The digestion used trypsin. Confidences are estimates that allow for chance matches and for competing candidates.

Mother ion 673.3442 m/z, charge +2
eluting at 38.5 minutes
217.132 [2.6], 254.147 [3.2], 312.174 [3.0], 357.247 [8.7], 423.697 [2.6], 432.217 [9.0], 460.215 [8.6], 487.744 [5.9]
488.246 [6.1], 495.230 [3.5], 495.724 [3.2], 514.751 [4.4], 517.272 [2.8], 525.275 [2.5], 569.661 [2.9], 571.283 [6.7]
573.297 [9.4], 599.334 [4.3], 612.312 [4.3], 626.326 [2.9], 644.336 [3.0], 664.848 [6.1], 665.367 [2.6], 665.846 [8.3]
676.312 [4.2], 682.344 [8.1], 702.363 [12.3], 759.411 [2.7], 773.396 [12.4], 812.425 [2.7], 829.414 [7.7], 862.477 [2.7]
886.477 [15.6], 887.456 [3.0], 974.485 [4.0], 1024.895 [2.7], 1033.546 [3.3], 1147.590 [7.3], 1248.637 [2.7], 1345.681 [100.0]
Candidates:
- PTNFLAC(cam)NAPIK 99%
Mods: carbamidomethylation on C7 | Calculated monoisotopic mass: 1344.6860 Da | Bond coverage: 7 of 11
Peak annotations: {"1345.681": "precursor", "886.477": "y8", "773.396": "y7", "702.363": "y6", "573.297": "b5", "357.247": "y3", "460.215": "b4", "1147.590": "y10", "1033.546": "y9", "644.336": "b6", "626.326": "b6-H2O", "517.272": "y9++", "1248.637": "y11"}